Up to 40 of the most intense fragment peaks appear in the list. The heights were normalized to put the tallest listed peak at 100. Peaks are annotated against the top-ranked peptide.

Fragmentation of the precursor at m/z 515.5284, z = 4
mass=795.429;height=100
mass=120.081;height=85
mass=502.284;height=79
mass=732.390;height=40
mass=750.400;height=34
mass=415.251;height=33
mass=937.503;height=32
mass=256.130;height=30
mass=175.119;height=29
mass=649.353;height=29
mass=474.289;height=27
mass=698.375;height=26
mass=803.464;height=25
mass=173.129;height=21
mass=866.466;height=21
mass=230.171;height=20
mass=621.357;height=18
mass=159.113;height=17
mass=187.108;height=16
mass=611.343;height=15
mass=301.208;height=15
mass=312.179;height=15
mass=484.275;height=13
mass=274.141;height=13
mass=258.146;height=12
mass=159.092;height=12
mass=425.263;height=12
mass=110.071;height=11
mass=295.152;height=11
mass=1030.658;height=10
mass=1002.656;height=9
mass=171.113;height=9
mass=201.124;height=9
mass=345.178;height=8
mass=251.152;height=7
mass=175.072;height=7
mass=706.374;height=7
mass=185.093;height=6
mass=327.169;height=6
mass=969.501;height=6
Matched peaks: 175.119: y1; 312.179: y2; 425.263: y3; 611.343: y4; 698.375: y5; 795.429: y6; 866.466: y7; 937.503: y8; 301.208: b1; 415.251: b2; 502.284: b3; 649.353: b4; 750.400: b5; 295.152: y2-NH3; 484.275: b3-H2O; 732.390: b5-H2O; 474.289: a3; 621.357: a4; 159.113: internal VS-CO; 171.113: internal VA; 173.129: internal TV-CO; 175.072: internal SS; 185.093: internal PS; 187.108: internal VS; 201.124: internal TV; 251.152: internal LH; 256.130: internal APS; 258.146: internal SVA; 274.141: internal VSS; 327.169: internal AAPS; 345.178: internal SSVA; 110.071: Imm-H; 120.081: Imm-F; 159.092: Imm-W; 230.171: intact tag
Interpretation: (tmt)-ANSFTVSSVAAPSWLHR
Estimated probability: 99%
Molecular formula: C90[13C]4H144N25[15N]O26
Calculated monoisotopic mass: 2058.0850 Da
Precursor mass error: -0.2 ppm
Cleavages seen: 13 of 16
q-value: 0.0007
Protein: Vigilin (HDLBP, Q00341)
Taxon: Homo sapiens
Stretches of unproven order: V6-V9

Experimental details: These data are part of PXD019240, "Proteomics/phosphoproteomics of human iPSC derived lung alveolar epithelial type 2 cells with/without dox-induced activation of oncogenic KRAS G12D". The sample under study is from Homo sapiens. Experimental condition: strain: iPSC line with NKX2-1 GFP and SFTPC tdTomato reporters; material: iPSC-derived alveolar epithelial type 2 cells; genotype: doxycycline-inducible KRAS G12D in AAVS1; extract: whole proteome; tmt mix: doxycycline vs vehicle. The proteins were cleaved with trypsin. Instrument of acquisition: Q Exactive HF-X. Fragment peaks have been charge-reduced to 1+ wherever their charge could be determined.